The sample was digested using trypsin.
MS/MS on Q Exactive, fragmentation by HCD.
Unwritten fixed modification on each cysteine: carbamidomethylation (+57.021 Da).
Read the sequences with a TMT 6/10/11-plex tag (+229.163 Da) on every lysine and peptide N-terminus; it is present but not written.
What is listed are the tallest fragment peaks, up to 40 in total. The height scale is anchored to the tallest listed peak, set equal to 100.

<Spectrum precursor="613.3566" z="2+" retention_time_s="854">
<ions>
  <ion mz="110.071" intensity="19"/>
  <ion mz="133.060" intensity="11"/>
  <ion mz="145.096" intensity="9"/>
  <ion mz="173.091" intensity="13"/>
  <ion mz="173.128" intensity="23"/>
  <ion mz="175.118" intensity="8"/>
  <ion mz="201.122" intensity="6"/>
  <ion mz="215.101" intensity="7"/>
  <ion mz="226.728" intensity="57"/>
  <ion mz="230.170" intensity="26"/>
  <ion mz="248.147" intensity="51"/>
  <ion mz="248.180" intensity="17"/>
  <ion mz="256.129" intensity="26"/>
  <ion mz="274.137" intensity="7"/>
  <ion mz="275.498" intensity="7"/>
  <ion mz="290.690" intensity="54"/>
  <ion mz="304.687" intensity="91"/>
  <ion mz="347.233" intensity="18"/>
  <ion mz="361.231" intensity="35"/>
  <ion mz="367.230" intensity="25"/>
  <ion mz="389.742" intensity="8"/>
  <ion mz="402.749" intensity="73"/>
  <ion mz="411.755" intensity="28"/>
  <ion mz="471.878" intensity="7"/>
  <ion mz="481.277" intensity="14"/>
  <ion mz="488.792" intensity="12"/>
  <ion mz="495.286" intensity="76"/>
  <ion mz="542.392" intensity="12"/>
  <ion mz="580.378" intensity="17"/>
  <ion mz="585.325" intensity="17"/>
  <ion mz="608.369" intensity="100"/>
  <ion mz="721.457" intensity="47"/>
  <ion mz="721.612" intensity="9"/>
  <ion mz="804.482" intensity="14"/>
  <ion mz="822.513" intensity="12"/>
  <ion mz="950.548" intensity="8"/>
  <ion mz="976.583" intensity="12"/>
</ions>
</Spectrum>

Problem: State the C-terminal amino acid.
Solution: Asparagine (N).

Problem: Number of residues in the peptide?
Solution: It contains 9 residues.

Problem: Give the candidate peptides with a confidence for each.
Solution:
  HQLITATVN [very strong, 99%]

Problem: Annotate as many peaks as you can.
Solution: 110.07 -> imm(H); 133.06 -> y1; 145.10 -> internal TA-28; 173.09 -> internal TA; 173.13 -> internal TV-28; 201.12 -> internal TV; 215.10 -> y2-17; 230.17 -> tag ion; 256.13 -> internal TAT-18; 274.14 -> internal TAT; 361.23 -> b4^2+; 367.23 -> b1; 402.75 -> b5-18^2+; 411.76 -> b5^2+; 488.79 -> b7-18^2+; 495.29 -> b2; 580.38 -> a3; 608.37 -> b3; 721.46 -> b4; 804.48 -> b5-18; 822.51 -> b5; 976.58 -> b7-18

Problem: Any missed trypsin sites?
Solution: None present.

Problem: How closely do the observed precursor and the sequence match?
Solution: Calculation gives m/z 613.3587, hence an error of -3.5 ppm.